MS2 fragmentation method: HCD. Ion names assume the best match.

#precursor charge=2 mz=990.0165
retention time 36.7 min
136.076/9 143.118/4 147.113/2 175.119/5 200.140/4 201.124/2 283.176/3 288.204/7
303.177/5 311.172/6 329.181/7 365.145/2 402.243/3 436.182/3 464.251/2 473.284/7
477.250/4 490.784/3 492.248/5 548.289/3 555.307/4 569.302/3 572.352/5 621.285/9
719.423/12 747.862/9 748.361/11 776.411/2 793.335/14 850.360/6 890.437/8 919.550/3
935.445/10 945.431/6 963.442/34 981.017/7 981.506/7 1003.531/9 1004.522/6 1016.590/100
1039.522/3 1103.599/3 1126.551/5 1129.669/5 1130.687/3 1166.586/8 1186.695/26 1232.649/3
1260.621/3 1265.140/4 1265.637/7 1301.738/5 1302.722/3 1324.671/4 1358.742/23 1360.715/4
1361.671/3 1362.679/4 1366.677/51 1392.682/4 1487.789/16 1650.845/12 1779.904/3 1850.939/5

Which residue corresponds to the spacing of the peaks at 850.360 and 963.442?
The residue mass of leucine or isoleucine (L/I) is 113.084, which matches the gap of 113.082.

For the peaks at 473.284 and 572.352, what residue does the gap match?
Gap of 99.068 observed, consistent with residue mass 99.068 for valine (V).

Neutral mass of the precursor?
1978.018 Da, which is the difference m/z − 1.00728 multiplied by 2.

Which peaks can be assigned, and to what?
136.076 (imm(Y)) | 175.119 (y1) | 200.140 (b2) | 201.124 (internal TV) | 303.177 (y3) | 311.172 (b3-18) | 329.181 (b3) | 402.243 (y4) | 464.251 (a4) | 473.284 (y5) | 492.248 (b4) | 572.352 (y6) | 621.285 (b5) | 719.423 (y7) | 793.335 (b7) | 850.360 (b8) | 890.437 (y17^2) | 919.550 (y9) | 935.445 (a9) | 945.431 (b9-18) | 963.442 (b9) | 981.017 (p-18^2) | 981.506 (p-17^2) | 1016.590 (y10) | 1129.669 (y11) | 1186.695 (y12) | 1260.621 (b12) | 1301.738 (y13) | 1358.742 (y14) | 1487.789 (y15) | 1650.845 (y16) | 1779.904 (y17) | 1850.939 (y18)

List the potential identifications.
KAEYEGDGIPTVFVAVAGR, probability 0.99

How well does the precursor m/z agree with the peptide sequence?
Since the calculated m/z is 990.0153, the error works out to +1.2 ppm.

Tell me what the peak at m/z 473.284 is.
The ion y5 accounts for m/z 473.284: the last 5 residues (AVAGR), charge 1+.